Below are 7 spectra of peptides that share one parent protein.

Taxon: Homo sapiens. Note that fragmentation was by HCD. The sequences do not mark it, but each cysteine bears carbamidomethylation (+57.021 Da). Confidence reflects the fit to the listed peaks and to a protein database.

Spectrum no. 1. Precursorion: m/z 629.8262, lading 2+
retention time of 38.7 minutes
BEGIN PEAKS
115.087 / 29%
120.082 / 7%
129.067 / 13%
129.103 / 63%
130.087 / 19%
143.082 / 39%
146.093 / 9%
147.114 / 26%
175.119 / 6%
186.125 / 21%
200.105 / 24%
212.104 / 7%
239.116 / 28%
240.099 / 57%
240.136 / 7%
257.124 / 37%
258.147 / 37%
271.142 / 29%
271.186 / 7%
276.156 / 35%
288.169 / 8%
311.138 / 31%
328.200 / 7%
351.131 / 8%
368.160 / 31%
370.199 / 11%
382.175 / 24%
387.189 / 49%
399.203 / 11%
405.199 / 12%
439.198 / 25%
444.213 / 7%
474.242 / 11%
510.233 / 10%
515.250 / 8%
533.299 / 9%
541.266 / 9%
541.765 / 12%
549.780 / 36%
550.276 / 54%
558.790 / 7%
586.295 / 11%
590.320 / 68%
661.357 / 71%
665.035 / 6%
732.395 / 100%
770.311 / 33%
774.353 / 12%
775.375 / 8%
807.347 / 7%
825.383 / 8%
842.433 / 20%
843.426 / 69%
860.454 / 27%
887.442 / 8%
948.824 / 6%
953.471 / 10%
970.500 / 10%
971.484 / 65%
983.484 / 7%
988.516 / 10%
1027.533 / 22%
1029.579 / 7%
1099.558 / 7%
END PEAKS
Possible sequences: {"AAQQQAAGKEEK": "99%"}
Peak assignments: [(115.09, "a2"), (129.07, "int(AG)"), (129.10, "y1-H2O"), (130.09, "y1-NH3"), (143.08, "b2"), (147.11, "y1"), (186.13, "int(GK)"), (200.11, "int(AQ)"), (257.12, "int(QQ)"), (258.15, "y2-H2O"), (271.14, "b3"), (276.16, "y2"), (328.20, "int(AAGK)"), (382.18, "b4-NH3"), (387.19, "y3-H2O"), (399.20, "b4"), (405.20, "y3"), (444.21, "int(GKEE)"), (510.23, "b5-NH3"), (533.30, "y4"), (549.78, "y10-H2O²⁺"), (550.28, "y10-NH3²⁺"), (558.79, "y10²⁺"), (590.32, "y5"), (661.36, "y6"), (732.40, "y7"), (843.43, "y8-NH3"), (860.45, "y8"), (970.50, "y9-H2O"), (971.48, "y9-NH3"), (988.52, "y9")]

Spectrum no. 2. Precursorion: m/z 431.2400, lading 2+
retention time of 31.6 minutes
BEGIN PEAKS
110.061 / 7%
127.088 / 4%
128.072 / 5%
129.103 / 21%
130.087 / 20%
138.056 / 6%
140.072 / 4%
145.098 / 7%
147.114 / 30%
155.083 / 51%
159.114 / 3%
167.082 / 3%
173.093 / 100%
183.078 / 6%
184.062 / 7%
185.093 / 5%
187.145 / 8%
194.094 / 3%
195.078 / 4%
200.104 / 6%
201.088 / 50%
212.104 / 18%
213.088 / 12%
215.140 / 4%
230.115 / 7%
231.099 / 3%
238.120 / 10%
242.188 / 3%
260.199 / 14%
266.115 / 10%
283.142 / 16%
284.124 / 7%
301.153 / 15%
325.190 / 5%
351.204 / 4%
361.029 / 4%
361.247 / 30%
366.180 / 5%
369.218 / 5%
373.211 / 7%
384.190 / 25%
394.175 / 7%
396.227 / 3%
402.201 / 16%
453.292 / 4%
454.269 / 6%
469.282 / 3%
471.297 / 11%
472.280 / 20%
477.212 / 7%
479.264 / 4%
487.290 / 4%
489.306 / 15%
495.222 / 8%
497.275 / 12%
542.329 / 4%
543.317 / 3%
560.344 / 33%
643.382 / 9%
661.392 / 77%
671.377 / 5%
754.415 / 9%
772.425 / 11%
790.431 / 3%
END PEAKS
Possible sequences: {"AETAQTIK": "99%"}
Peak assignments: [(129.10, "y1-H2O"), (130.09, "y1-NH3"), (147.11, "y1"), (173.09, "a2"), (183.08, "b2-H2O"), (187.15, "int(TI-CO)"), (200.10, "int(AQ)"), (201.09, "b2"), (212.10, "int(QT-H2O)"), (213.09, "int(ET-H2O)"), (215.14, "int(TI)"), (230.12, "int(QT)"), (231.10, "int(ET)"), (242.19, "y2-H2O"), (260.20, "y2"), (283.14, "int(TAQ-H2O)"), (284.12, "b3-H2O"), (301.15, "int(TAQ)"), (361.25, "y3"), (402.20, "int(TAQT)"), (471.30, "y4-H2O"), (472.28, "y4-NH3"), (489.31, "y4"), (542.33, "y5-H2O"), (543.32, "y5-NH3"), (560.34, "y5"), (643.38, "y6-H2O"), (661.39, "y6"), (772.43, "y7-H2O"), (790.43, "y7")]

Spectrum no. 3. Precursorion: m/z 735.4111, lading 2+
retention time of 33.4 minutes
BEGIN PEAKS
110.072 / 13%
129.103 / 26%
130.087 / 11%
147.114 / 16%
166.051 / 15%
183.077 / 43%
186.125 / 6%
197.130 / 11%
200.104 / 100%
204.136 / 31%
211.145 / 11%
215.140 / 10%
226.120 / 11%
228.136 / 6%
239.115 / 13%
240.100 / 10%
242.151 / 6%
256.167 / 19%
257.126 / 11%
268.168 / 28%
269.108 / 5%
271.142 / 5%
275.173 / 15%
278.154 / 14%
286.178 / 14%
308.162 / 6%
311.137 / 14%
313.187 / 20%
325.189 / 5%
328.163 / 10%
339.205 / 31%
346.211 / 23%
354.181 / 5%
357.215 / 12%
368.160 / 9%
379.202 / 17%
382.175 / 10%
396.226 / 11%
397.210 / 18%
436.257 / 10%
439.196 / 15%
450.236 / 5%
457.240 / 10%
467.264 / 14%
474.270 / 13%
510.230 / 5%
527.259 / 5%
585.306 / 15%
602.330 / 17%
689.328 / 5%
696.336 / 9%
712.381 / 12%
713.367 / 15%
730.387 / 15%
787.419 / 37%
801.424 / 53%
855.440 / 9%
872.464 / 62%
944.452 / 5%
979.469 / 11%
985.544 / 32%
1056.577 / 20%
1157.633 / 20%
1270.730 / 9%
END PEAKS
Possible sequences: {"AQLTALAAQQQAAGK": "99%"}
Peak assignments: [(129.10, "y1-H2O"), (130.09, "y1-NH3"), (147.11, "y1"), (183.08, "b2-NH3"), (186.13, "y2-H2O"), (197.13, "int(LT-H2O)"), (200.10, "b2"), (204.14, "y2"), (215.14, "int(LT)"), (242.15, "int(QL)"), (256.17, "int(ALA)"), (257.13, "int(QQ)"), (268.17, "int(LTA-H2O)"), (271.14, "int(AAQ)"), (275.17, "y3"), (286.18, "int(LTA)"), (313.19, "b3"), (328.16, "int(AQQ)"), (346.21, "y4"), (357.22, "int(TALA)"), (396.23, "b4-H2O"), (397.21, "b4-NH3"), (457.24, "y5-NH3"), (467.26, "b5-H2O"), (474.27, "y5"), (585.31, "y6-NH3"), (602.33, "y6"), (713.37, "y7-NH3"), (730.39, "y7"), (801.42, "y8"), (855.44, "y9-NH3"), (872.46, "y9"), (985.54, "y10"), (1056.58, "y11"), (1157.63, "y12")]

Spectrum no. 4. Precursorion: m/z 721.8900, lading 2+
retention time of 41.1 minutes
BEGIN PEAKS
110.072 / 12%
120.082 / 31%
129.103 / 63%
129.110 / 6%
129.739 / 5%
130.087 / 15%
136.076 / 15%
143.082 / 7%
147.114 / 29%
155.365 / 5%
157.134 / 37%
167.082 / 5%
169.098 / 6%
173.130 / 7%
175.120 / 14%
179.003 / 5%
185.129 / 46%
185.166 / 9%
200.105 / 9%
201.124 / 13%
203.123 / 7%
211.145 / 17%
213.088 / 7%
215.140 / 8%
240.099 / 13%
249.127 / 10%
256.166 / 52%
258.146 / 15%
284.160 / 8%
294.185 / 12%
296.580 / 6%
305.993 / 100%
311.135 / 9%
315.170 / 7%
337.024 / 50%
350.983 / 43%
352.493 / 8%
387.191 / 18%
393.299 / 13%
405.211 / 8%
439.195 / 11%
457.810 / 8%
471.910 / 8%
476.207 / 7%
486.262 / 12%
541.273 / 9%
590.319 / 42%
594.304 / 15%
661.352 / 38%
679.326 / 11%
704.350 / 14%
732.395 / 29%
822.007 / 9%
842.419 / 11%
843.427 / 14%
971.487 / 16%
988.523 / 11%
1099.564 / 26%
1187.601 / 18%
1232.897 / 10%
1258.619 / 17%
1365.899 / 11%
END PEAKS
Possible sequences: {"ALAAQQQAAGKEEK": "99%"}
Peak assignments: [(129.10, "y1-H2O"), (130.09, "y1-NH3"), (147.11, "y1"), (157.13, "a2"), (185.13, "b2"), (200.11, "int(AAG)"), (256.17, "b3"), (258.15, "y2-H2O"), (315.17, "int(GKE)"), (387.19, "y3-H2O"), (590.32, "y5"), (594.30, "y11²⁺"), (661.35, "y6"), (732.40, "y7"), (843.43, "y8-NH3"), (971.49, "y9-NH3"), (988.52, "y9"), (1187.60, "y11"), (1258.62, "y12")]

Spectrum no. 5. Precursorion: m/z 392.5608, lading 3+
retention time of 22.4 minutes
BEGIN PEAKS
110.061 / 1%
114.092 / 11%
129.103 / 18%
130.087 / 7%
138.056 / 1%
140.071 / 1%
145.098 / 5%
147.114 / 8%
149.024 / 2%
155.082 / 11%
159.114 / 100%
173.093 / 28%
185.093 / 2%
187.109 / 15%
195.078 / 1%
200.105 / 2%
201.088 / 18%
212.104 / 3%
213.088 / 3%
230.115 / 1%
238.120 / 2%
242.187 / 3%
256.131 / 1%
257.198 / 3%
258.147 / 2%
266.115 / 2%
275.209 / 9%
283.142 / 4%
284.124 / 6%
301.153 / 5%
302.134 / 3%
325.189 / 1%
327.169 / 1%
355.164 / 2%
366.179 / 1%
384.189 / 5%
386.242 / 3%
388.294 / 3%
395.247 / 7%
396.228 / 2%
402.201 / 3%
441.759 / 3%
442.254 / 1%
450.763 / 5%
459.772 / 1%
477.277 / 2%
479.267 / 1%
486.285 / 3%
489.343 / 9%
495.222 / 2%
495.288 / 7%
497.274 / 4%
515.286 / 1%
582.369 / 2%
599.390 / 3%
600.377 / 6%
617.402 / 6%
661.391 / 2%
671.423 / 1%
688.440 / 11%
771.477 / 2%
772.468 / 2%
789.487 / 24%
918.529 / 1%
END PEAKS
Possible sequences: {"SVAETAQTIKK": "99%"}
Peak assignments: [(129.10, "y1-H2O"), (130.09, "y1-NH3"), (145.10, "int(TA-CO)"), (147.11, "y1"), (155.08, "int(TA-H2O)"), (159.11, "a2"), (173.09, "int(TA)"), (187.11, "b2"), (200.11, "int(AQ)"), (201.09, "int(AE)"), (212.10, "int(QT-H2O)"), (230.12, "int(QT)"), (242.19, "int(IK)"), (257.20, "y2-H2O"), (258.15, "b3"), (275.21, "y2"), (283.14, "int(TAQ-H2O)"), (284.12, "int(AET-H2O)"), (301.15, "int(TAQ)"), (302.13, "int(AET)"), (386.24, "y7-H2O²⁺"), (388.29, "y3"), (395.25, "y7²⁺"), (402.20, "int(TAQT)"), (450.76, "y8-H2O²⁺"), (459.77, "y8²⁺"), (486.29, "y9-H2O²⁺"), (489.34, "y4"), (495.29, "y9²⁺"), (515.29, "b10²⁺"), (599.39, "y5-H2O"), (600.38, "y5-NH3"), (617.40, "y5"), (688.44, "y6"), (771.48, "y7-H2O"), (772.47, "y7-NH3"), (789.49, "y7"), (918.53, "y8")]

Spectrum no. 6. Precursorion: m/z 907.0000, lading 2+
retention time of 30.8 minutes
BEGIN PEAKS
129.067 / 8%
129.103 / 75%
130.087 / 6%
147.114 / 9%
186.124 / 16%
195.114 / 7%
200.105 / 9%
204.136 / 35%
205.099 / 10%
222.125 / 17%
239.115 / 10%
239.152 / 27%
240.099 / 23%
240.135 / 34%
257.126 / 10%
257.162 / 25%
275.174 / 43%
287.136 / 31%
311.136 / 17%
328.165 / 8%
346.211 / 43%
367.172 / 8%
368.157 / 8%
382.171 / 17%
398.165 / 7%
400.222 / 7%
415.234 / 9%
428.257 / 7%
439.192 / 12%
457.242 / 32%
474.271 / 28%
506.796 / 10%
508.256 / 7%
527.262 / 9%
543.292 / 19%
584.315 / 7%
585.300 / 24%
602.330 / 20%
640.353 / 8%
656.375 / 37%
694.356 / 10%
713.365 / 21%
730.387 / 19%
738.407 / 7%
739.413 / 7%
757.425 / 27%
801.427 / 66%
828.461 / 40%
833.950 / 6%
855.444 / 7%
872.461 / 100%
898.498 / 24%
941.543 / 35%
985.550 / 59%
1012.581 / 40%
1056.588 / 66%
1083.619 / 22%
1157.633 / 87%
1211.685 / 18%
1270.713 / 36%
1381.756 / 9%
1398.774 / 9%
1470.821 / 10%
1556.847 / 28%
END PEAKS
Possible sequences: {"KQSAQLTALAAQQQAAGK": "90%"}
Peak assignments: [(129.07, "int(AG)"), (129.10, "y1-H2O"), (130.09, "y1-NH3"), (147.11, "y1"), (186.12, "y2-H2O"), (200.11, "int(AQ)"), (204.14, "y2"), (239.15, "b2-H2O"), (240.14, "b2-NH3"), (257.13, "int(QQ)"), (257.16, "b2"), (275.17, "y3"), (287.14, "int(QSA)"), (328.17, "int(AQQ)"), (346.21, "y4"), (400.22, "int(SAQL)"), (415.23, "b4"), (457.24, "y5-NH3"), (474.27, "y5"), (506.80, "b10²⁺"), (543.29, "b5"), (585.30, "y6-NH3"), (602.33, "y6"), (656.38, "b6"), (713.37, "y7-NH3"), (730.39, "y7"), (739.41, "b7-H2O"), (757.43, "b7"), (801.43, "y8"), (828.46, "b8"), (833.95, "b17²⁺"), (855.44, "y9-NH3"), (872.46, "y9"), (898.50, "precursor-NH3²⁺"), (941.54, "b9"), (985.55, "y10"), (1012.58, "b10"), (1056.59, "y11"), (1083.62, "b11"), (1157.63, "y12"), (1211.69, "b12"), (1270.71, "y13"), (1381.76, "y14-NH3"), (1398.77, "y14"), (1556.85, "y16")]

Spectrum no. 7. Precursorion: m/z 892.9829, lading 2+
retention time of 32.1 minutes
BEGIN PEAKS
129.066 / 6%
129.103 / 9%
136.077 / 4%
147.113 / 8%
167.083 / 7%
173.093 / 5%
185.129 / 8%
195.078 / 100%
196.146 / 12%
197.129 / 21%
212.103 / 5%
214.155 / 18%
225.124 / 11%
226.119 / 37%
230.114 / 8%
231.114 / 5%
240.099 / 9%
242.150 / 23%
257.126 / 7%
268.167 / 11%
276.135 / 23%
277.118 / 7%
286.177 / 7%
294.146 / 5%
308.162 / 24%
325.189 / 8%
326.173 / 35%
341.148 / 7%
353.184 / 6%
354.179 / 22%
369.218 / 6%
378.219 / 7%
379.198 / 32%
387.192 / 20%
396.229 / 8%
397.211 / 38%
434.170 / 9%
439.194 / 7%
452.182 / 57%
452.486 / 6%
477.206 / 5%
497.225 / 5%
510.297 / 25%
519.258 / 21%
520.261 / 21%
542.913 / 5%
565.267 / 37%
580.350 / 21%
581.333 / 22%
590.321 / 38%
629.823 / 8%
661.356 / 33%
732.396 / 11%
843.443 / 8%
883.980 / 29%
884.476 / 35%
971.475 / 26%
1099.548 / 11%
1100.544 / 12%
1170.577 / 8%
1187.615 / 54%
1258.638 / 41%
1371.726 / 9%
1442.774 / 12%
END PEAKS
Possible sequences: {"QLTALAAQQQAAGKEEK": "99%"}
Peak assignments: [(129.07, "int(AG)"), (129.10, "y1-H2O"), (147.11, "y1"), (173.09, "int(TA)"), (185.13, "int(AL)"), (214.16, "a2"), (225.12, "b2-NH3"), (242.15, "b2"), (257.13, "int(QQ)"), (268.17, "int(LTA-H2O)"), (286.18, "int(LTA)"), (325.19, "b3-H2O"), (326.17, "b3-NH3"), (387.19, "y3-H2O"), (396.23, "b4-H2O"), (397.21, "b4-NH3"), (510.30, "b5-NH3"), (580.35, "b6-H2O"), (581.33, "b6-NH3"), (590.32, "y5"), (629.82, "y12²⁺"), (661.36, "y6"), (732.40, "y7"), (883.98, "precursor-H2O²⁺"), (884.48, "precursor-NH3²⁺"), (971.48, "y9-NH3"), (1099.55, "y10-NH3"), (1100.54, "y10-NH3 iso1"), (1170.58, "y11-NH3"), (1187.62, "y11"), (1258.64, "y12"), (1371.73, "y13"), (1442.77, "y14")]

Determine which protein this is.
Synapse-associated protein 1 (SYAP1, Q96A49).

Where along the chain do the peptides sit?
SVAETAQTIKK (75-85), AETAQTIK (77-84), KQSAQLTALAAQQQAAGK (210-227), AQLTALAAQQQAAGK (213-227), QLTALAAQQQAAGKEEK (214-230), ALAAQQQAAGKEEK (217-230), AAQQQAAGKEEK (219-230).

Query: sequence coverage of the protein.
Coverage by residue: 32 of 352 (9%).